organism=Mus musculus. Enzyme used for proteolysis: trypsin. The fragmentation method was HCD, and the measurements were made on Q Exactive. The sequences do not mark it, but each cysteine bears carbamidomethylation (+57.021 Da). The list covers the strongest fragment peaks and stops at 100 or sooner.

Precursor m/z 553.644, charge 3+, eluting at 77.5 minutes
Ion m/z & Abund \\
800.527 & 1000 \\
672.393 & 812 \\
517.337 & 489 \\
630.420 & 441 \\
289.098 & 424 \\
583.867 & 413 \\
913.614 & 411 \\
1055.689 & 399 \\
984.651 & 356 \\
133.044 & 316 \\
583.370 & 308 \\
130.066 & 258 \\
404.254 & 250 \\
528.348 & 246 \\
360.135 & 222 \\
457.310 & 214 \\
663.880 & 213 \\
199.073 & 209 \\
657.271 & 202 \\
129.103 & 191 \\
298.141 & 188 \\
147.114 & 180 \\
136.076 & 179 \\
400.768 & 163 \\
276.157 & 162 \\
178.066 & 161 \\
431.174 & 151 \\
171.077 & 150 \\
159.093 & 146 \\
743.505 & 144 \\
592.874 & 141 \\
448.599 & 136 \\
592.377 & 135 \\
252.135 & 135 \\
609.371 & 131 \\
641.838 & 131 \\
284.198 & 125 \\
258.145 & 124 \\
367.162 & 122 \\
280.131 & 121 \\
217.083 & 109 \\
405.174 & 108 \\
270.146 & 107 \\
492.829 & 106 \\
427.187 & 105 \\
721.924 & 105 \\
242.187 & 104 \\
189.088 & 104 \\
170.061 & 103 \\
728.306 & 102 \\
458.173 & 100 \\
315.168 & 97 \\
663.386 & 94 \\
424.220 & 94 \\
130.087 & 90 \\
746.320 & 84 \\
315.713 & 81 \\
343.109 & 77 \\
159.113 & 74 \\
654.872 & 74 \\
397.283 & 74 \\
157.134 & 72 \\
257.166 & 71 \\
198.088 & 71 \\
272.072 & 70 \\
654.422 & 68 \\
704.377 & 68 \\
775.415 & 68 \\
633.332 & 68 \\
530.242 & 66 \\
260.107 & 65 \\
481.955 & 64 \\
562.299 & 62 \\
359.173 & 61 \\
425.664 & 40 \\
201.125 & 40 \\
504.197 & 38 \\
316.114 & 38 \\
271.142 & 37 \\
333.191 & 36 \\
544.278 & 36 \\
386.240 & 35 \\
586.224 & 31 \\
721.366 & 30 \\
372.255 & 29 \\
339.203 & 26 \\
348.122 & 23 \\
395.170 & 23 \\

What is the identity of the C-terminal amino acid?
K, that is, lysine.

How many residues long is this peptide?
15 amino acid residues.

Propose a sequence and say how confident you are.
ESVCQAALGLILKEK (confidence 99%)

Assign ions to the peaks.
y(1): 147.114
y(2): 276.157
y(3): 404.254
y(4): 517.337
y(5): 630.420
y(5)²⁺: 315.713
y(6): 743.505
y(6)²⁺: 372.255
y(7): 800.527
y(7)²⁺: 400.768
y(8): 913.614
y(8)²⁺: 457.310
y(9): 984.651
y(9)²⁺: 492.829
y(10): 1055.689
y(10)²⁺: 528.348
y(11)²⁺: 592.377
y(12)²⁺: 672.393
y(12)³⁺: 448.599
y(13)²⁺: 721.924
b(2): 217.083
b(7): 746.320
y(1)-H2O: 129.103
y(1)-NH3: 130.087
y(2)-H2O: 258.145
y(3)-H2O: 386.240
y(11)-H2O²⁺: 583.370
y(11)-NH3²⁺: 583.867
y(12)-H2O²⁺: 663.386
y(12)-NH3²⁺: 663.880
b(2)-H2O: 199.073
b(3)-H2O: 298.141
b(4)-H2O: 458.173
b(6)-H2O: 657.271
b(7)-H2O: 728.306
a(2): 189.088
internal LK: 242.187
internal VC: 260.107
internal QAA: 271.142
internal LGL: 284.198
internal CQ: 289.098
internal CQA: 360.135
internal LGLI: 397.283
internal CQAA: 431.174
imm(C(cam)): 133.044
y(11)²⁺ isotope: 592.874